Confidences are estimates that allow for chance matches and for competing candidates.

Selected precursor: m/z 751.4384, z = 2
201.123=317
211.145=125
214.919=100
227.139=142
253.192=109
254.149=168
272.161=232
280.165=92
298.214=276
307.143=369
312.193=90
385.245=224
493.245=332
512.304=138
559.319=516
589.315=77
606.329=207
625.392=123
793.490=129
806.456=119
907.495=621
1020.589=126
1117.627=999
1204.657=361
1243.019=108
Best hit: IALSPITK(+72.02)LSVC(+57.02)K (medium, 75%)
Measured neutral mass: 1500.862 Da
Ions assigned: 201.12 [internal LS]; 211.15 [internal PI]; 254.15 [internal ALS-H2O]; 272.16 [internal ALS]; 298.21 [b3]; 307.14 [y2]; 312.19 [internal PIT]; 385.25 [b4]; 493.25 [y4]; 559.32 [y9^2]; 606.33 [y5]; 625.39 [internal PITK(+72.02)L]; 806.46 [y6]; 907.50 [y7]; 1020.59 [y8]; 1117.63 [y9]; 1204.66 [y10]

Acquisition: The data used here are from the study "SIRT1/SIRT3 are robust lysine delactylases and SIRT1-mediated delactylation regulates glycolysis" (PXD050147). The sample originates from Homo sapiens. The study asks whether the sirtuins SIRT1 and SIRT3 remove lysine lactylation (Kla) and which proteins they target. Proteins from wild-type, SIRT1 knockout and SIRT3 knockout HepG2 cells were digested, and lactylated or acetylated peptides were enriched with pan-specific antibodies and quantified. Sample details: strain: HepG2; material: cells; health: hepatoblastoma; genotype: SIRT1 knockout; extract: lysine lactylation peptide enrichment (pan anti-Kla). The digestion used trypsin. Mass spectrometer Q Exactive HF, fragmentation HCD.